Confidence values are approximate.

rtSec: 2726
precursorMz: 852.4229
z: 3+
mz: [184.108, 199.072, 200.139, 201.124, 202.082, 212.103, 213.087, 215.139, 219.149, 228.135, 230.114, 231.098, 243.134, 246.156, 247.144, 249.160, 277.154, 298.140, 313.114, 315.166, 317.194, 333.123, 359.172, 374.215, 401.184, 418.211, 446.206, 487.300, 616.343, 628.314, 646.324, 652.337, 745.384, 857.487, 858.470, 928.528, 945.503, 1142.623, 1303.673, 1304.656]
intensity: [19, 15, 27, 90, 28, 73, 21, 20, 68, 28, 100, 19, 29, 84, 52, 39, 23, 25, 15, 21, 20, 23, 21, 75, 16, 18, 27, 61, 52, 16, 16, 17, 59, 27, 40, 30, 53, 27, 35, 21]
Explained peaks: 246.156 [y_2]; 317.194 [y_3]; 374.215 [y_4]; 487.300 [y_5]; 616.343 [y_6]; 745.384 [y_7]; 858.470 [y_8]; 945.503 [y_9]; 1303.673 [y_12]; 652.337 [y_12(2+)]; 201.124 [b_2]; 646.324 [b_6]; 401.184 [b_4-18]; 628.314 [b_6-18]; 184.108 [int PN-28]; 200.139 [int NI-28]; 202.082 [int SN]; 212.103 [int PN]; 215.139 [int IE-28]; 228.135 [int NI]; 243.134 [int IE]; 249.160 [int IY-28]; 277.154 [int IY]; 315.166 [int SNI]; 333.123 [int MSN]; 359.172 [int PNF]; 446.206 [int MSNI]
Best match: TVMSNIYIENSPNFSLEEIGAAR
Match confidence: 0.99
Alternative assignments: n/a
Elemental formula: C111H175N29O38S
Backbone bonds with an ion: 11 of 22
Neutral mass: 2554.247 Da
Stretches of unproven order: T1-V2, M3-I6, Y7-S11, P12-F14, A22-R23

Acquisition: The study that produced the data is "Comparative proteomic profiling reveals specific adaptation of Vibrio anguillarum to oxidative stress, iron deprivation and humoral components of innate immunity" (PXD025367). The biological material was derived from Vibrio anguillarum. Cleaved with trypsin. Spectra from Q Exactive, fragmentation method HCD.